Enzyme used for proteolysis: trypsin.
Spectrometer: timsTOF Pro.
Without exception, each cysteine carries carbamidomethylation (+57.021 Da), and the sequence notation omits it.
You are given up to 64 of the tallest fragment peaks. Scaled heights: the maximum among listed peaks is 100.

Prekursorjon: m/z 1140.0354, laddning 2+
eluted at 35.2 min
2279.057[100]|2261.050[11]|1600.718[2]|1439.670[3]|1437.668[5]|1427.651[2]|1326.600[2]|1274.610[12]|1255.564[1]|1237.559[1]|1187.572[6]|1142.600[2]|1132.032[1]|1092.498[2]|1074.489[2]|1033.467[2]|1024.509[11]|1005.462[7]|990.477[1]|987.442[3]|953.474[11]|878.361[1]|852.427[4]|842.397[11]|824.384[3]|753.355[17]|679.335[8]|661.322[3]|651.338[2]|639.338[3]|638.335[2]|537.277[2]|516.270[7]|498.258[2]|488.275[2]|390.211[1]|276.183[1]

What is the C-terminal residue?
The residue is arginine (R).

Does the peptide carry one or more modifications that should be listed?
None to report.

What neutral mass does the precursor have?
Evaluating 2 × (m/z − 1.00728) gives 2278.056 Da.

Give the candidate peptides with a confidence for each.
TLSDVYYYSYATVDTFNTR
Match confidence: 99%

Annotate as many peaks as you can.
390.211 y3, 488.275 a5, 498.258 b5-H2O, 516.270 b5, 537.277 y4, 638.335 y5, 651.338 a6, 661.322 b6-H2O, 679.335 b6, 753.355 y6, 824.384 b7-H2O, 842.397 b7, 852.427 y7, 953.474 y8, 987.442 b8-H2O, 1005.462 b8, 1024.509 y9, 1074.489 b9-H2O, 1092.498 b9, 1187.572 y10, 1237.559 b10-H2O, 1255.564 b10, 1274.610 y11, 1326.600 b11, 1427.651 b12, 1437.668 y12, 1600.718 y13, 2279.057 parent

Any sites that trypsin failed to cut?
No.

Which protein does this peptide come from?
Lipase (AM587_10003767, W2GWB4), residues 282 to 300; it is shared, with other genes numbering 1.

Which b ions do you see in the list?
b5, b6, b7, b8, b9, b10, b11 and b12.

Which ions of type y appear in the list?
y3, y4, y5, y6, y7, y8, y9, y10, y11, y12 and y13.